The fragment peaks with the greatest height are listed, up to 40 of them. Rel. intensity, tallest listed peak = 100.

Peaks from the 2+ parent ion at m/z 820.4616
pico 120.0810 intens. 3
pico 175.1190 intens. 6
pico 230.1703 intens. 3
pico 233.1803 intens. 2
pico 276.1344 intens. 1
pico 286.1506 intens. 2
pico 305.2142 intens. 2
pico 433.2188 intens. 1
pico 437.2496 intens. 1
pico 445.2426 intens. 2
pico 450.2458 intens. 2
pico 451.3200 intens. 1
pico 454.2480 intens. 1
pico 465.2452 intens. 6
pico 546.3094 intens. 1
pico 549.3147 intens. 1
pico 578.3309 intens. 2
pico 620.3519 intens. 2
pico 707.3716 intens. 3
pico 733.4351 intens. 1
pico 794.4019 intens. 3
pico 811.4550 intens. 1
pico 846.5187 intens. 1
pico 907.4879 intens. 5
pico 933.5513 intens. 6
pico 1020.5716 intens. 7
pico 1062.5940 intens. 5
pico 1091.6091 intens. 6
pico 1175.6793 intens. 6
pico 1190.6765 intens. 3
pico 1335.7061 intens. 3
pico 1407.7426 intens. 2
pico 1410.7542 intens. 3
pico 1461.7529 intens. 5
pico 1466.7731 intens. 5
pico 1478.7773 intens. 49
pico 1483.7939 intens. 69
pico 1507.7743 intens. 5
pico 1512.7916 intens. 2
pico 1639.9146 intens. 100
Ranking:
* (tmtpro)-C(cam)IESLLAVFQR 0.99
Modified residues: a TMTpro tag on the N-terminus and carbamidomethylation on C1 | Elemental formula: C67[13C]7H123N17[15N]2O20S | Calculated mass: 1638.9088 Da | Mass error: -0.1 ppm | Backbone bonds with an ion: 9 of 10 | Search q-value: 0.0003 | Source protein: Protein S100 (S100A11, A0A9F2PNF5)
Explained peaks: precursor 1639.9146, b6 1020.5716, b7 1091.6091, y8 933.5513, b1 465.2452, y1 175.1190, y10 1175.6793, y9 1062.5940, b5 907.4879, b8 1190.6765, b4 794.4019, immonium F 120.0810, b3 707.3716, b2 578.3309, intact tag 305.2142, y3 450.2458, y5 620.3519, y2-17 286.1506, y3-17 433.2188, a1 437.2496, y6 733.4351, y7 846.5187, y4 549.3147, precursor-18(2+) 811.4550

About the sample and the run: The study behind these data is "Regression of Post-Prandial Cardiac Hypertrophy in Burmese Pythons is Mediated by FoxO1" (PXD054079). Source organism: Python bivittatus. Recorded for this sample: material: heart ventricle tissue; mixed: pooled feeding timepoints (TMT multiplex). Proteolysis: trypsin. Data acquired on Q Exactive HF-X. Fragment m/z values are singly charged equivalents where a charge could be assigned, and as recorded otherwise.